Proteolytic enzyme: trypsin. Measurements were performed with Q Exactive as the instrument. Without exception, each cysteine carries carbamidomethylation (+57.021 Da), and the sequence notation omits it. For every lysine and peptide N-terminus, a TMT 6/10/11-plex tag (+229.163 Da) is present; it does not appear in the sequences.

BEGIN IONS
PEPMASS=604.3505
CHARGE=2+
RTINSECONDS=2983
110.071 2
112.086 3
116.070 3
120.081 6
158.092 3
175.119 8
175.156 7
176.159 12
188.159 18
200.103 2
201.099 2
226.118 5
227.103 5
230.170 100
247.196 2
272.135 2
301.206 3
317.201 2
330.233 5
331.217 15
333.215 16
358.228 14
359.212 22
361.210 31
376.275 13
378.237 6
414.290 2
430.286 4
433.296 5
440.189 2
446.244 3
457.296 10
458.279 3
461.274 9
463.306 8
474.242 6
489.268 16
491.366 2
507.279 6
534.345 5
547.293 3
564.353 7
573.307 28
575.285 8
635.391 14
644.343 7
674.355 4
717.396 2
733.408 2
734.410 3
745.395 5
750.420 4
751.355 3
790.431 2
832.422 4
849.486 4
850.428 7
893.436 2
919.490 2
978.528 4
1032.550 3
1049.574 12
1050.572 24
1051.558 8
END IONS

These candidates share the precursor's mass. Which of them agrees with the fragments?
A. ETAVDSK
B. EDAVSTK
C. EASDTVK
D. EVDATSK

D, namely EVDATSK. Number of matched b and y ions: 6 for A, 7 for B, 4 for C and 12 for D.

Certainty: almost certain, 99%
Assigned peaks: 230.170 tag ion | 331.217 a1 | 359.212 b1 | 376.275 y1 | 430.286 a2 | 458.279 b2 | 463.306 y2 | 564.353 y3 | 573.307 b3 | 635.391 y4 | 644.343 b4 | 717.396 a5 | 745.395 b5 | 750.420 y5 | 832.422 b6 | 849.486 y6